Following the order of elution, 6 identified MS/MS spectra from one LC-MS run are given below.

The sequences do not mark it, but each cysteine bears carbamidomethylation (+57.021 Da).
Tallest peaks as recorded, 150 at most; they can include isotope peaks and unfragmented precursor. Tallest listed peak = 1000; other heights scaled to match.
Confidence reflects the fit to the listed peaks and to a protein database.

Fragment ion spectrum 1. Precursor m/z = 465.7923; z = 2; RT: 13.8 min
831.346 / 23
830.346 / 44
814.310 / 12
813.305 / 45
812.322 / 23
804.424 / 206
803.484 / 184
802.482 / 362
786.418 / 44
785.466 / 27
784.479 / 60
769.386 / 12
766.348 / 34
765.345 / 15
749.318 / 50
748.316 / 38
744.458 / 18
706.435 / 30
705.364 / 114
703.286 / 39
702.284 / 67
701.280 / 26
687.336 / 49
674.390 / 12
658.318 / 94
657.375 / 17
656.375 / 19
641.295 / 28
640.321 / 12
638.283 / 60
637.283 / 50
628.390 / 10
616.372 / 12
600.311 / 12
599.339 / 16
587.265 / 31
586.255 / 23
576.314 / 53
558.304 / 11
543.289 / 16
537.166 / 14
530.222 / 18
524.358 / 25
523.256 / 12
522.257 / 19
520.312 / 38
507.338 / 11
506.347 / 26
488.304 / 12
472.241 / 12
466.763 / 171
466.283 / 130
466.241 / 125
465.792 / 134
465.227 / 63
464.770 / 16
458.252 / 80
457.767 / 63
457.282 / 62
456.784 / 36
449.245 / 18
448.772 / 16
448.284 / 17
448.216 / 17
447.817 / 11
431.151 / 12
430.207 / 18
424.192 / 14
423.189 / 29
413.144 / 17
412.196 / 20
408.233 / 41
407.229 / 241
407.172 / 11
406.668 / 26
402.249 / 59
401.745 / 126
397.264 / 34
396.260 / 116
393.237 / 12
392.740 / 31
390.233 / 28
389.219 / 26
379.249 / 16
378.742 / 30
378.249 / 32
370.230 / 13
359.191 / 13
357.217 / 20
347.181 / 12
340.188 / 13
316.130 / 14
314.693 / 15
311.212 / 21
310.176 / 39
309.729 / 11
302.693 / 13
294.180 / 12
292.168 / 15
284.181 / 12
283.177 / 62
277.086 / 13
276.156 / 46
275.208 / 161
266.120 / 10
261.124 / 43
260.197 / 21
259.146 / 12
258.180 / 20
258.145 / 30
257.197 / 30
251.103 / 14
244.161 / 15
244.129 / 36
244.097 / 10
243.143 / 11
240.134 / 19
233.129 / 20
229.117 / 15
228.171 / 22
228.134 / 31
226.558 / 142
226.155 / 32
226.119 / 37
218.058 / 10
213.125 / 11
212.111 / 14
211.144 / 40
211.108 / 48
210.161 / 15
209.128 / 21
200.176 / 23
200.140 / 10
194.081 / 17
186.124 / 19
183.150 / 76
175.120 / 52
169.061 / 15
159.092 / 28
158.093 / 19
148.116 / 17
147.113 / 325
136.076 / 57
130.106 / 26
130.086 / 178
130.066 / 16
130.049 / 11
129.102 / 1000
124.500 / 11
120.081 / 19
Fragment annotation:
- y1 +K, 147.113
- y2 +Y, 310.176
- y3 +P, 407.229
- y4 +L, 520.312
- y7 +PGK, 802.482
- y7++, 401.745
- b2 +KP, 226.155
- b3 +G, 283.177
- b5 +KL, 524.358
- b7 +PY, 784.479
- b7++, 392.740
- y1-H2O, 129.102
- y1-NH3, 130.086
- y2-H2O, 292.168
- y3-H2O, 389.219
- b2-NH3, 209.128
- b5-H2O, 506.347
- b6-NH3++, 302.693
- prec-H2O++, 456.784
- prec-NH3++, 457.282
- prec++, 465.792
- internal PGKL, 396.260
- internal PGKLPY, 656.375
- immonium Y, 136.076
- y1 iso1, 148.116
- b3 iso1, 284.181
- internal PGKL iso1, 397.264
- y7++ iso1, 402.249
- y3 iso1, 408.233
- y7 iso1, 803.484
Best candidate: KPGKLPYK
ID confidence: firm
Apparently also in the isolation window: KVEWDKK [z=2] - b2 228.171, y2 275.208, b3 357.217, y3 390.233, y4 576.314, b5 658.318, b6 786.418, y6 804.424

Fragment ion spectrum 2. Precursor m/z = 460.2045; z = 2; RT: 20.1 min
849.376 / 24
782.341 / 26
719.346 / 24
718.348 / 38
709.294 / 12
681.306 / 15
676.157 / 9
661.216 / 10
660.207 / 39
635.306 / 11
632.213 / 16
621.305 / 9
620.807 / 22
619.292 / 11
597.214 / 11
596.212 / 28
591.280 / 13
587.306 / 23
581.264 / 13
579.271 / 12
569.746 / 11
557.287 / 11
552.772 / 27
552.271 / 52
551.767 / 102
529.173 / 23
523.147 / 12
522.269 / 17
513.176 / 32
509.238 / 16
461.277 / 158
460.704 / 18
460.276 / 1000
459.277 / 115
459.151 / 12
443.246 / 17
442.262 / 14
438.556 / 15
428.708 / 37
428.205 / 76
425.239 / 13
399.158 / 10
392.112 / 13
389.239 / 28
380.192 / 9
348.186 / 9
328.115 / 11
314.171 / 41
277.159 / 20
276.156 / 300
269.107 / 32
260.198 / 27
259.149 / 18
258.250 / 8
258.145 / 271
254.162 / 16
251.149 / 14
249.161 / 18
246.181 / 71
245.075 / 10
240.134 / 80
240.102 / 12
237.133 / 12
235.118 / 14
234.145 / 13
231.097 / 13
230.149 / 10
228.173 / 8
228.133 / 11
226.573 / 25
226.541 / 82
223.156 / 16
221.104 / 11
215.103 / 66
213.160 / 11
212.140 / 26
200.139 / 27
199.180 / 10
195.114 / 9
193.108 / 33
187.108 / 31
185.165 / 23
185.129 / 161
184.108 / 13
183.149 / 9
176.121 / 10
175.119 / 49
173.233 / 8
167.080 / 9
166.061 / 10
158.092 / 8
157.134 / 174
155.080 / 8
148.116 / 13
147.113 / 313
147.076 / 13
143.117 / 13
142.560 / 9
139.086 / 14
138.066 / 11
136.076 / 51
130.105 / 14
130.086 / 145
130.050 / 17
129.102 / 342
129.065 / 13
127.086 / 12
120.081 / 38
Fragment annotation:
- y1 +K, 147.113
- y2 +I, 260.198
- y6, 782.341
- b2 +HM, 269.107
- b4 +DE, 513.176
- b5 +M(+15.99), 660.207
- y1-H2O, 129.102
- y1-NH3, 130.086
- y5-CH4SO, 587.306
- y6-CH4SO, 718.348
- b5-CH4SO, 596.212
- b6-CH4SO, 709.294
- a5, 632.213
- prec-CH4SO++, 428.205
- y1-H2O iso1, 130.105
- y1 iso1, 148.116
- prec-CH4SO++ iso1, 428.708
- b5-CH4SO iso1, 597.214
- b5 iso1, 661.216
- y6-CH4SO iso1, 719.346
Best candidate: HMDEM(+15.99)IK
ID confidence: good
Lower-ranked matches: HM(+15.99)DEMIK [speculative]
The site of the modification is ambiguous.

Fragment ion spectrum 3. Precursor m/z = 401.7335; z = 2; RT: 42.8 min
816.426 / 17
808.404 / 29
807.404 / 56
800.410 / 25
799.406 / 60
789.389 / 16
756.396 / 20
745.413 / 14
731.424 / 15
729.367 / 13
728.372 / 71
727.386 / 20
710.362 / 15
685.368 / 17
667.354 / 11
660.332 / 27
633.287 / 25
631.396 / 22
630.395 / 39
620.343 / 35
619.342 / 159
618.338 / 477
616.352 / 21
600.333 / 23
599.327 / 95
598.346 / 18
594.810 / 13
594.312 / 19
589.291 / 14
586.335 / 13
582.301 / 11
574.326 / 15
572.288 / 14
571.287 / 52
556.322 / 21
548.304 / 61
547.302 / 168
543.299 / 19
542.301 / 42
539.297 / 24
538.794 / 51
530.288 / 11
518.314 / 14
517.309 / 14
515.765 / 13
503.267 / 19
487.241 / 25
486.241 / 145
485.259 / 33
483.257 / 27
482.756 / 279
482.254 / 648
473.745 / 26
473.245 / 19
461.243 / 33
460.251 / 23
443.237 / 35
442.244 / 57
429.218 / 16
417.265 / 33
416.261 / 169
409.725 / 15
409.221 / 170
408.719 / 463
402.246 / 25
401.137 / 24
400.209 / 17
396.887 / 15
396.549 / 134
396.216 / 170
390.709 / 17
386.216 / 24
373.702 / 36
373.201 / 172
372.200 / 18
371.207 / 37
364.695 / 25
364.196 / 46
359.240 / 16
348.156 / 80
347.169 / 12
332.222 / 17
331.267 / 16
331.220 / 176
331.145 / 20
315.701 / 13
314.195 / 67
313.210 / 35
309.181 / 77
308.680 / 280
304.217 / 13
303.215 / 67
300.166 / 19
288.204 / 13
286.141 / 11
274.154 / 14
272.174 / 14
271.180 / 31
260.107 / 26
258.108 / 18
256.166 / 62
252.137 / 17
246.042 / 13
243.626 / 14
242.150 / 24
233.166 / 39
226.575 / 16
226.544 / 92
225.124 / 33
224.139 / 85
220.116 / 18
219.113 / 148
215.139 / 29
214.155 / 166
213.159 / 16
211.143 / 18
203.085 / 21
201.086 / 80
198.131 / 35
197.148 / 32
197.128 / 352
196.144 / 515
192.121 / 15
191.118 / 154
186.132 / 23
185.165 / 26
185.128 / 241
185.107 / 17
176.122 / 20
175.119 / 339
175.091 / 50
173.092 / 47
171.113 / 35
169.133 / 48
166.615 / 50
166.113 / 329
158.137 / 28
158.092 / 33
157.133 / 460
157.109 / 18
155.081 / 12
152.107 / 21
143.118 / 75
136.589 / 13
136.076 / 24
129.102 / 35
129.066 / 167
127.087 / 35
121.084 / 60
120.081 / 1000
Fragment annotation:
- y1 +R, 175.119
- y2 +L, 288.204
- y3 +A, 359.240
- y4 +G, 416.261
- y5 +M, 547.302
- y5++, 274.154
- y6 +A, 618.338
- y7 +L, 731.424
- b2 +AL, 185.128
- b3 +A, 256.166
- y1-H2O, 157.109
- y1-NH3, 158.092
- a2, 157.133
- internal GAL, 242.150
- internal AMG, 260.107
- internal AMGA, 331.145
- a2 iso1, 158.137
- y1 iso1, 176.122
- b2 iso1, 186.132
- y4 iso1, 417.265
- y5 iso1, 548.304
- y6 iso1, 619.342
- y6 iso2, 620.343
Best candidate: ALAMGALR
ID confidence: firm

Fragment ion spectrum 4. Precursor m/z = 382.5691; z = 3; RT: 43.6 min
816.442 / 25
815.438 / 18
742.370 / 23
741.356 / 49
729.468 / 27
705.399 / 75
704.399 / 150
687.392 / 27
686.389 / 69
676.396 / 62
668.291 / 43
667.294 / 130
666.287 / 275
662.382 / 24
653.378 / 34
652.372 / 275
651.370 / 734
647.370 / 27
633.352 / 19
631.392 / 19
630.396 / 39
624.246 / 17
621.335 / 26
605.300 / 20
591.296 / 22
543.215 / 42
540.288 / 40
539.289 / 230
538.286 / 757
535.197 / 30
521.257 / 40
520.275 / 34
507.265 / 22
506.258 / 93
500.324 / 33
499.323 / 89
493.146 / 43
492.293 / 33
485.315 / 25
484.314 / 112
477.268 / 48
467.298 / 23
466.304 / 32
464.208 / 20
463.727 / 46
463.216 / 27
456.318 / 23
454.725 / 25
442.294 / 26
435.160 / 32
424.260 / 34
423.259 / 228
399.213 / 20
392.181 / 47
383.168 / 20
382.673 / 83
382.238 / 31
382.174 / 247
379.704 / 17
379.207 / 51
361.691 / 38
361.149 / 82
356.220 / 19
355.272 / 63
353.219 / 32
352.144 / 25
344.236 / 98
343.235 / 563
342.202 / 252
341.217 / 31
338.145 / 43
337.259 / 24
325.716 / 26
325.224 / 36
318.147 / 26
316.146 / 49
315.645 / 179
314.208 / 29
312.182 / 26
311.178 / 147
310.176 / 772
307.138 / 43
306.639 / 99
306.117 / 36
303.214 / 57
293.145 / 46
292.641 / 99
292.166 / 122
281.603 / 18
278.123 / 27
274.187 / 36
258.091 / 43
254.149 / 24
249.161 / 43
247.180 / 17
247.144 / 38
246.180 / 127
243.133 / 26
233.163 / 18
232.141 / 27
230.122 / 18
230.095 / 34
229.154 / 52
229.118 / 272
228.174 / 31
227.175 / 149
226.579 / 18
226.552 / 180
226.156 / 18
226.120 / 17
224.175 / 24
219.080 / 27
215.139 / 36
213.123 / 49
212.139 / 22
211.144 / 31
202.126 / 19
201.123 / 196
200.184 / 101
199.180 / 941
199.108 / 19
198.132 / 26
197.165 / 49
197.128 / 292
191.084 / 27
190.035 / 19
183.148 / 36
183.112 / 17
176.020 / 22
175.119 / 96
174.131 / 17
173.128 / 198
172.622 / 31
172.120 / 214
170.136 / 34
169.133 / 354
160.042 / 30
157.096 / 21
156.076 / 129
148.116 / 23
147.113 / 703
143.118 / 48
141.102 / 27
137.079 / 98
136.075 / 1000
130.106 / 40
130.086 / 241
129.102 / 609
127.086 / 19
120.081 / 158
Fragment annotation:
- y1 +K, 147.113
- y2 +V, 246.180
- y3 +P, 343.235
- y3++, 172.120
- y4 +V, 442.294
- y5 +G, 499.323
- y6 +Y, 662.382
- b3 +KLL, 355.272
- b4 +E, 484.314
- b5 +Y, 647.370
- b6 +G, 704.399
- y1-H2O, 129.102
- y1-NH3, 130.086
- y2-NH3, 229.154
- y3-H2O, 325.224
- b2-H2O, 224.175
- b3-H2O, 337.259
- b3-H2O++, 169.133
- b4-H2O, 466.304
- b6-H2O, 686.389
- a4, 456.318
- internal GVP, 254.149
- internal GVPV, 353.219
- internal LLE, 356.220
- internal LEYG, 463.216
- immonium Y, 136.075
- y1-H2O iso1, 130.106
- immonium Y iso1, 137.079
- y1 iso1, 148.116
- y3++ iso1, 172.622
- y3 iso1, 344.236
- b4 iso1, 485.315
- y5 iso1, 500.324
- b6-H2O iso1, 687.392
- b6 iso1, 705.399
Best candidate: KLLEYGVPVK
ID confidence: firm

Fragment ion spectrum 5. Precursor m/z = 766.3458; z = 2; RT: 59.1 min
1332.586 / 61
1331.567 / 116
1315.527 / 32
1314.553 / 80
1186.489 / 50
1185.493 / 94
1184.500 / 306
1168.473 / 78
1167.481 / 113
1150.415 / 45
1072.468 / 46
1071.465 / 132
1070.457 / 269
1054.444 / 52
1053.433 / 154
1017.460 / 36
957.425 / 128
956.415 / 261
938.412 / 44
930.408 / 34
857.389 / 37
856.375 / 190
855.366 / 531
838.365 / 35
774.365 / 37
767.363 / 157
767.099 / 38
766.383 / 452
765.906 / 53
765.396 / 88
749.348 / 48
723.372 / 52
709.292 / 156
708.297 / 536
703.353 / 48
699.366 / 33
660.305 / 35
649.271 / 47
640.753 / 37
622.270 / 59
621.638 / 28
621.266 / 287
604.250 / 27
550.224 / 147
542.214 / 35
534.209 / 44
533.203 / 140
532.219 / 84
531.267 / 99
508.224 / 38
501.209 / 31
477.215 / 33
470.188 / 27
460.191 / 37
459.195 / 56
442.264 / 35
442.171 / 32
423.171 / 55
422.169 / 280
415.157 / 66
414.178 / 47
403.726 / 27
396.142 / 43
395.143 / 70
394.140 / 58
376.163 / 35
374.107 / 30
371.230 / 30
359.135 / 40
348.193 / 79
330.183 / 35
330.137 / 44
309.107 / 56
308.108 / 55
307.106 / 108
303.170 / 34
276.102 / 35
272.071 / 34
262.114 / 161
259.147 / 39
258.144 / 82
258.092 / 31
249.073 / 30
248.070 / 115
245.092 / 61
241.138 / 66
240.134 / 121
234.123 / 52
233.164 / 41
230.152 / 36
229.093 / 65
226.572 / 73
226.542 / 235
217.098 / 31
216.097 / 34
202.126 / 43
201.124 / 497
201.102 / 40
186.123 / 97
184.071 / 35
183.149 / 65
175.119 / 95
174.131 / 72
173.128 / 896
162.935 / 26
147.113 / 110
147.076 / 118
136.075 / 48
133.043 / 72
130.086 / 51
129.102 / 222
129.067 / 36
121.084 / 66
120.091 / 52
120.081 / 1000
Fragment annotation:
- y1 +K, 147.113
- y3 +CD, 422.169
- y4 +Q, 550.224
- y5 +A, 621.266
- y6 +S, 708.297
- y7 +F, 855.366
- y8 +T, 956.415
- y9 +N, 1070.457
- y10 +N, 1184.500
- y11 +F, 1331.567
- b2 +SL, 201.124
- b3 +F, 348.193
- y1-H2O, 129.102
- y1-NH3, 130.086
- y4-H2O, 532.219
- y4-NH3, 533.203
- y8-H2O, 938.412
- y9-NH3, 1053.433
- y10-NH3, 1167.481
- y11-NH3, 1314.553
- b3-H2O, 330.183
- b6-NH3, 660.305
- a2, 173.128
- internal NT, 216.097
- internal NN, 229.093
- internal FNN, 376.163
- immonium F, 120.081
- immonium C(cam), 133.043
- immonium F iso1, 121.084
- a2 iso1, 174.131
- b2 iso1, 202.126
- y3 iso1, 423.171
- y4-NH3 iso1, 534.209
- y5 iso1, 622.270
- y7 iso1, 856.375
- y8 iso1, 957.425
- y9-NH3 iso1, 1054.444
- y9 iso1, 1071.465
- y9 iso2, 1072.468
Best candidate: SLFNNTFSAQCDK
ID confidence: firm

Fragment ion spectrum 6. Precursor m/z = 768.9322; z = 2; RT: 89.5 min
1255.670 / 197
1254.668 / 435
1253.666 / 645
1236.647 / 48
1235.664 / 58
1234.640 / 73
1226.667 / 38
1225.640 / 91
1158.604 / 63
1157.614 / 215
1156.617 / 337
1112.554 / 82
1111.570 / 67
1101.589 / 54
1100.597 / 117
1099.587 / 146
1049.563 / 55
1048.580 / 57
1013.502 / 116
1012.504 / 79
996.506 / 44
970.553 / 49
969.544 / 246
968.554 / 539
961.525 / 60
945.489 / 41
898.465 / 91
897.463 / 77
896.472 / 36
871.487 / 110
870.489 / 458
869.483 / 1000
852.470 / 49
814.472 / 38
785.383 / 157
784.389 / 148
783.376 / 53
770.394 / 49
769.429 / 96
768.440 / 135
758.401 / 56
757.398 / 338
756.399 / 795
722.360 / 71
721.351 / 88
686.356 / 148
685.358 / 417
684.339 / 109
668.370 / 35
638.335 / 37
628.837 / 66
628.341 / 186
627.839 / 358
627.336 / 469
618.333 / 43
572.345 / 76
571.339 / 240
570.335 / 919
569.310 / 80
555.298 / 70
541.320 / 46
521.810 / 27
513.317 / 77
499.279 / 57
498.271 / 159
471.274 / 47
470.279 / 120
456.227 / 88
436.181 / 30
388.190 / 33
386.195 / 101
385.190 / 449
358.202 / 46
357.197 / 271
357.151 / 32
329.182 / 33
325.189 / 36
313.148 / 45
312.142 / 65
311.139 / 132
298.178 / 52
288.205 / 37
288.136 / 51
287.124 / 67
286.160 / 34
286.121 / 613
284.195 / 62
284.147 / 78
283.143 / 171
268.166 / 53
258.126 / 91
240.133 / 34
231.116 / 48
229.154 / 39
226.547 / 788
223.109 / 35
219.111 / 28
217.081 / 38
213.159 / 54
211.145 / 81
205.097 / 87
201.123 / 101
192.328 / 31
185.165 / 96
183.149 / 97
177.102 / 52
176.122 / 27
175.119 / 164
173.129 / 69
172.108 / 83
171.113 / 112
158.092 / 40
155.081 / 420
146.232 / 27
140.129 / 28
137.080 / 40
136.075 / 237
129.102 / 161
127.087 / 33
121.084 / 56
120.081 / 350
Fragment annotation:
- y1 +R, 175.119
- y2 +L, 288.205
- y5 +PAG, 513.317
- y6 +G, 570.335
- y7 +D, 685.358
- y8 +A, 756.399
- y9 +L, 869.483
- y10 +V, 968.554
- y11 +M, 1099.587
- y12 +G, 1156.617
- y13 +P, 1253.666
- y13++, 627.336
- b2 +LG, 171.113
- b3 +I, 284.195
- b6 +PGM, 569.310
- b7 +V, 668.370
- y1-NH3, 158.092
- y13-H2O, 1235.664
- y13-NH3, 1236.647
- y13-H2O++, 618.333
- a6, 541.320
- internal PG-CO, 127.087
- internal PG, 155.081
- internal IP-CO, 183.149
- internal VL-CO, 185.165
- internal IP, 211.145
- internal VL, 213.159
- internal MV, 231.116
- internal GIP, 268.166
- internal PGM, 286.121
- internal GMV, 288.136
- internal GIPG, 325.189
- internal PGMV, 385.190
- internal PGMVL, 498.271
- y1 iso1, 176.122
- internal PGM iso1, 287.124
- internal PGMV iso1, 386.195
- internal PGMVL iso1, 499.279
- y6 iso1, 571.339
- y6 iso2, 572.345
- y13++ iso1, 627.839
- y13++ iso2, 628.341
- y13++ iso3, 628.837
- y7 iso1, 686.356
- y8 iso1, 757.398
- y8 iso2, 758.401
- y9 iso1, 870.489
- y9 iso2, 871.487
- y11 iso1, 1100.597
- y12 iso1, 1157.614
- y13 iso1, 1254.668
- y13 iso2, 1255.670
Best candidate: LGIPGMVLADGPAGLR
ID confidence: firm

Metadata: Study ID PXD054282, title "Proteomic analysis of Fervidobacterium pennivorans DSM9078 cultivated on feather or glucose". The sample derives from Fervidobacterium pennivorans DSM 9078. Experimental condition: strain: DSM 9078; genome: CP003260. Enzyme: trypsin. The mass spectrometer used for acquisition was Orbitrap Exploris 480.